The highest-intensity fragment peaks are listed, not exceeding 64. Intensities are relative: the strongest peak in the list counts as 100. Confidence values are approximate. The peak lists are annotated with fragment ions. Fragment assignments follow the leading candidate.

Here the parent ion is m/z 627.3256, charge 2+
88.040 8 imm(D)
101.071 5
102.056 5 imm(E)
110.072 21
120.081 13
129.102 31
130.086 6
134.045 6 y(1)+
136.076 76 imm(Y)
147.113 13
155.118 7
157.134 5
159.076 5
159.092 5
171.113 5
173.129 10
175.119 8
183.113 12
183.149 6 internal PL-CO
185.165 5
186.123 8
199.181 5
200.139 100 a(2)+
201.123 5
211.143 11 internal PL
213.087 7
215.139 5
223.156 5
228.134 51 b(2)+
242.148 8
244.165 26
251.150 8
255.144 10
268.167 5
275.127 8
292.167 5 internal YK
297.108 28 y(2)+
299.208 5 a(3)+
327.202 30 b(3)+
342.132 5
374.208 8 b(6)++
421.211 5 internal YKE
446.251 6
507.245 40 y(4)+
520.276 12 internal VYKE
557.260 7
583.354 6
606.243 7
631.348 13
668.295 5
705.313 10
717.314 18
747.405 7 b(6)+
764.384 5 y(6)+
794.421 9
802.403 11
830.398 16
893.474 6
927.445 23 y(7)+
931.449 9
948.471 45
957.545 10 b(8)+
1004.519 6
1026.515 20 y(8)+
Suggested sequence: NLVYKEPLYD, probability 99%
Mods: none | Intensity explained: 52% | Cleavages seen: 6 of 9 | Neutral mass: 1252.637 Da | Termini: one end was not made by the enzyme | Residues whose order the peaks leave open: N1-L2, K5-E6, P7-L8

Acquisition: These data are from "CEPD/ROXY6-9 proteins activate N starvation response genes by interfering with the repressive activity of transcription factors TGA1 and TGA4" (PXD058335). Species sampled: Arabidopsis thaliana. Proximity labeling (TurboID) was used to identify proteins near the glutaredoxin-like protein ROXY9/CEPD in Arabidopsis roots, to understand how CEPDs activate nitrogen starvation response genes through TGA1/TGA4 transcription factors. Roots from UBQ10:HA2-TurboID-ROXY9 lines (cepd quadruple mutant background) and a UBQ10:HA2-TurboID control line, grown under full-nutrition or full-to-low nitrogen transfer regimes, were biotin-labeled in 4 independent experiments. Conditions of this sample: strain: Col-0; material: root; treatment: biotin 150 µM, 1 h; extract: streptavidin pull-down of biotinylated proteins. Proteins were cut into peptides with trypsin. Mass spectrometer used: Q Exactive HF. These are deconvoluted peaks, so an ion of higher charge, the precursor included, can appear at its 1+ m/z.